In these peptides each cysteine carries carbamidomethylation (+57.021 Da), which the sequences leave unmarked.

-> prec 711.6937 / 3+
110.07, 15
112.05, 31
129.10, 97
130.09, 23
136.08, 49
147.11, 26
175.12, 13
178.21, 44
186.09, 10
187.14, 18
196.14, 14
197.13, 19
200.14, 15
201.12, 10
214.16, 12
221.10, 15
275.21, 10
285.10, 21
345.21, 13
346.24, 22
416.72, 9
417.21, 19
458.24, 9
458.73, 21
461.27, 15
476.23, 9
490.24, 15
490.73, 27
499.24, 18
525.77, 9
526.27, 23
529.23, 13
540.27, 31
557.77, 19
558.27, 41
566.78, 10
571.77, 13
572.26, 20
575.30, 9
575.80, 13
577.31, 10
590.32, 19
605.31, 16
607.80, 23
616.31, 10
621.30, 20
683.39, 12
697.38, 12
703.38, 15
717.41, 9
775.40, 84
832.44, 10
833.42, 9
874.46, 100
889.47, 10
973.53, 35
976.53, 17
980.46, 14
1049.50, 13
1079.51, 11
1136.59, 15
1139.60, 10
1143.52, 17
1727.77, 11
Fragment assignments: 147.11: y1 +K, 275.21: y2 +K, 346.24: y3 +A, 461.27: y4 +D, 590.32: y5 +E, 775.40: y7 +GQ, 874.46: y8 +V, 973.53: y9 +V, 1136.59: y10 +Y, 499.24: b8++, 129.10: y1-H2O, 130.09: y1-NH3, 605.31: b5-NH3, 717.41: b6-H2O, 833.42: b7-NH3, 416.72: b7-H2O++, 417.21: b7-NH3++, 980.46: b8-NH3, 490.24: b8-H2O++, 490.73: b8-NH3++, 1143.52: b9-NH3, 571.77: b9-H2O++, 572.26: b9-NH3++, 621.30: b10-H2O++, 214.16: a2, 186.09: internal GQ, 200.14: internal AK, 110.07: immonium H, 136.08: immonium Y
Candidate: QLKDHLDM(ox)YVVGQEDAKK (firm)
Modified residues: oxidation on M8
Formula: C92H149N25O31S
Calculated mass: 2132.0572 Da
Precursor mass error: +1.0 ppm
Order not shown by the fragments: Q1-M8, G12-Q13

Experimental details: The sample under study is from Borreliella burgdorferi. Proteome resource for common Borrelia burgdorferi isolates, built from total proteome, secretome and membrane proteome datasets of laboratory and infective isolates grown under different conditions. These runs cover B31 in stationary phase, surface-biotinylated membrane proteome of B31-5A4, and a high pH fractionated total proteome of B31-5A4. Sample conditions: run type: fraction series; strain: B31-5A4; extract: total proteome, high pH reversed-phase fractionation; fraction: fraction 1.